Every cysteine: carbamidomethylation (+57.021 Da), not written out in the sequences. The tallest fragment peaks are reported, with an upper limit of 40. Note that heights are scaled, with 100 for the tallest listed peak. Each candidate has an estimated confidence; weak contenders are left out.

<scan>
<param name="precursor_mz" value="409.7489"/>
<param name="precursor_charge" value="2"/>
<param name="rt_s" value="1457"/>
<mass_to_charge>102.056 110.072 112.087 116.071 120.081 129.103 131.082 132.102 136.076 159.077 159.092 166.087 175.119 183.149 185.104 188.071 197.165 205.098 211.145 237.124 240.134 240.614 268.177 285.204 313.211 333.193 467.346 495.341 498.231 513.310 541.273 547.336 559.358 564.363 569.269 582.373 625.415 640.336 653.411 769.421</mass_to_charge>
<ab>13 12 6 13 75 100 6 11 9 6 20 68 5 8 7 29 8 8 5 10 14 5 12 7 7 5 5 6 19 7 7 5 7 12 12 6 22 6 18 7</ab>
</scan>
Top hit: KRPLSAF
Probability: 98%
Next best: nothing close
Modified residues: none
Elemental formula: C38H63N11O9
Calculated monoisotopic mass: 817.4810 Da
Error: +2.7 ppm
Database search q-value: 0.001
Order taken from the database: K1-R2, P3-L4
Ions assigned:
- 112.087: immonium R-17
- 120.081: immonium F
- 166.087: y1
- 237.124: y2
- 268.177: b2-17
- 285.204: b2
- 467.346: a4
- 495.341: b4
- 564.363: b5-18
- 582.373: b5
- 625.415: a6
- 653.411: b6

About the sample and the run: Source organism: Macrostomum lignano. The sample: strain: DV1; material: tail tissue; extract: deglycosylated. Digestion: Lys-N. The measurements used Q Exactive as the mass spectrometer and HCD for fragmentation.